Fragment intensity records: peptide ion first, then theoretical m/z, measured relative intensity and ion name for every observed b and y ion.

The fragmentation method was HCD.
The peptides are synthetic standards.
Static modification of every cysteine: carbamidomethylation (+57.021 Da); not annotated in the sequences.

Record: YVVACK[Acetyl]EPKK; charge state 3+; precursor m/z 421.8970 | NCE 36
mz:147.113 ab:20 [y1], mz:263.139 ab:23 [b2], mz:275.208 ab:16 [y2], mz:336.208 ab:1 [y5++], mz:362.207 ab:3 [b3], mz:372.261 ab:100 [y3], mz:416.223 ab:26 [y6++], mz:451.742 ab:17 [y7++], mz:501.303 ab:10 [y4], mz:671.409 ab:32 [y5]
mz:831.439 ab:38 [y6], mz:902.476 ab:50 [y7], mz:1001.545 ab:3 [y8]

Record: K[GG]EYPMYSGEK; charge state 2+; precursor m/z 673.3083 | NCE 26
mz:147.113 ab:6 [y1], mz:276.155 ab:2 [y2], mz:333.177 ab:6 [y3], mz:372.188 ab:33 [b2], mz:420.209 ab:13 [y4], mz:487.718 ab:1 [y8++], mz:535.251 ab:50 [b3], mz:583.272 ab:9 [y5], mz:632.304 ab:2 [b4], mz:714.313 ab:4 [y6]
mz:763.344 ab:6 [b5], mz:811.365 ab:98 [y7], mz:926.408 ab:7 [b6], mz:974.429 ab:100 [y8], mz:1013.440 ab:3 [b7], mz:1070.461 ab:3 [b8], mz:1103.471 ab:31 [y9], mz:1199.504 ab:7 [b9]

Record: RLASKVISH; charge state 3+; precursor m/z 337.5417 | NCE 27
mz:156.077 ab:100 [y1], mz:228.134 ab:10 [y4++], mz:243.109 ab:71 [y2], mz:270.192 ab:13 [b2], mz:328.216 ab:20 [b6++], mz:341.230 ab:27 [b3], mz:356.193 ab:46 [y3], mz:428.262 ab:50 [b4], mz:455.261 ab:34 [y4], mz:556.357 ab:63 [b5]
mz:655.425 ab:5 [b6]

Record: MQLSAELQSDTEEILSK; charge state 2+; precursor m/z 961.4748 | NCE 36
mz:147.113 ab:6 [y1], mz:234.145 ab:21 [y2], mz:260.106 ab:100 [b2], mz:347.229 ab:21 [y3], mz:373.190 ab:19 [b3], mz:460.222 ab:3 [b4], mz:460.313 ab:14 [y4], mz:511.256 ab:4 [y9++], mz:531.260 ab:2 [b5], mz:589.356 ab:12 [y5]
mz:660.302 ab:4 [b6], mz:718.398 ab:4 [y6], mz:819.446 ab:11 [y7], mz:934.473 ab:6 [y8], mz:1021.505 ab:17 [y9], mz:1149.563 ab:9 [y10], mz:1262.647 ab:9 [y11], mz:1391.690 ab:4 [y12], mz:1462.727 ab:3 [y13], mz:1549.759 ab:4 [y14]
mz:1662.843 ab:2 [y15]

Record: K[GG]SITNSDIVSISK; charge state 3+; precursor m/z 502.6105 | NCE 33
mz:147.113 ab:20 [y1], mz:234.145 ab:52 [y2], mz:330.177 ab:10 [b2], mz:347.229 ab:13 [y3], mz:430.709 ab:3 [b7++], mz:434.261 ab:67 [y4], mz:443.261 ab:24 [b3], mz:533.329 ab:100 [y5], mz:544.309 ab:22 [b4], mz:580.301 ab:4 [b10++]
mz:646.413 ab:39 [y6], mz:658.352 ab:19 [b5], mz:761.440 ab:23 [y7], mz:848.472 ab:12 [y8], mz:860.411 ab:45 [b7], mz:973.495 ab:5 [b8]

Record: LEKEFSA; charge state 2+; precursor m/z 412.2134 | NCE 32
mz:177.087 ab:78 [y2], mz:243.134 ab:34 [b2], mz:324.155 ab:15 [y3], mz:371.229 ab:4 [b3], mz:453.198 ab:11 [y4], mz:500.271 ab:27 [b4], mz:581.293 ab:100 [y5], mz:647.340 ab:11 [b5], mz:710.336 ab:81 [y6], mz:734.372 ab:6 [b6]

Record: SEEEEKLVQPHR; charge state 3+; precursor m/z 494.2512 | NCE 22
mz:175.119 ab:2 [y1], mz:205.119 ab:5 [y3++], mz:217.082 ab:33 [b2], mz:269.148 ab:1 [y4++], mz:318.682 ab:2 [y5++], mz:346.124 ab:5 [b3], mz:409.231 ab:29 [y3], mz:423.198 ab:2 [b7++], mz:439.272 ab:2 [y7++], mz:472.732 ab:4 [b8++]
mz:475.167 ab:1 [b4], mz:503.793 ab:7 [y8++], mz:536.761 ab:6 [b9++], mz:537.289 ab:13 [y4], mz:568.315 ab:18 [y9++], mz:632.836 ab:100 [y10++], mz:636.358 ab:2 [y5], mz:697.357 ab:3 [y11++], mz:732.305 ab:1 [b6], mz:749.442 ab:1 [y6]
mz:845.389 ab:6 [b7], mz:944.457 ab:5 [b8], mz:1072.516 ab:1 [b9]

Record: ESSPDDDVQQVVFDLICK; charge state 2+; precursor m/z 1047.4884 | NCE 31
mz:147.113 ab:10 [y1], mz:217.082 ab:3 [b2], mz:307.143 ab:100 [y2], mz:420.228 ab:35 [y3], mz:533.312 ab:37 [y4], mz:631.221 ab:3 [b6], mz:648.339 ab:37 [y5], mz:746.247 ab:3 [b7], mz:795.407 ab:61 [y6], mz:845.316 ab:7 [b8]
mz:894.475 ab:76 [y7], mz:895.935 ab:29 [y15++], mz:939.451 ab:8 [y16++], mz:973.375 ab:3 [b9], mz:993.544 ab:39 [y8], mz:1101.433 ab:3 [b10], mz:1121.602 ab:32 [y9], mz:1200.501 ab:4 [b11], mz:1249.661 ab:44 [y10], mz:1348.729 ab:17 [y11]
mz:1463.756 ab:9 [y12], mz:1578.783 ab:7 [y13], mz:1693.810 ab:3 [y14], mz:1790.863 ab:5 [y15]

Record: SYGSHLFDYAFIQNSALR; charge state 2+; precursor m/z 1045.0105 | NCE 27
mz:175.119 ab:14 [y1], mz:251.103 ab:2 [b2], mz:288.203 ab:3 [y2], mz:359.240 ab:3 [y3], mz:446.272 ab:6 [y4], mz:532.215 ab:43 [b5], mz:560.315 ab:11 [y5], mz:645.299 ab:63 [b6], mz:688.374 ab:30 [y6], mz:765.357 ab:2 [b13++]
mz:792.367 ab:27 [b7], mz:801.458 ab:20 [y7], mz:847.936 ab:30 [y14++], mz:891.452 ab:9 [y15++], mz:907.394 ab:31 [b8], mz:919.963 ab:22 [y16++], mz:948.526 ab:35 [y8], mz:1001.495 ab:6 [y17++], mz:1019.563 ab:32 [y9], mz:1070.458 ab:17 [b9]
mz:1141.495 ab:19 [b10], mz:1182.627 ab:47 [y10], mz:1288.563 ab:12 [b11], mz:1297.654 ab:45 [y11], mz:1401.647 ab:12 [b12], mz:1444.722 ab:100 [y12], mz:1529.706 ab:2 [b13], mz:1557.806 ab:41 [y13], mz:1914.902 ab:2 [b17]

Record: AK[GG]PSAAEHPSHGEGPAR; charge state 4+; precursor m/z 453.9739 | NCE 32
mz:175.119 ab:7 [y1], mz:314.182 ab:20 [b2], mz:343.209 ab:8 [y3], mz:362.180 ab:27 [y7++], mz:400.230 ab:37 [y4], mz:405.696 ab:11 [y8++], mz:454.223 ab:66 [y9++], mz:468.220 ab:13 [y14+++], mz:500.571 ab:90 [y15+++], mz:522.752 ab:28 [y10++]
mz:523.246 ab:11 [b15+++], mz:529.273 ab:14 [y5], mz:569.304 ab:6 [b5], mz:586.294 ab:50 [y6], mz:622.792 ab:31 [y12++], mz:658.311 ab:43 [y13++], mz:701.827 ab:100 [y14++], mz:707.329 ab:7 [b13++], mz:723.353 ab:19 [y7], mz:750.353 ab:16 [y15++]
mz:810.385 ab:17 [y8], mz:907.438 ab:86 [y9]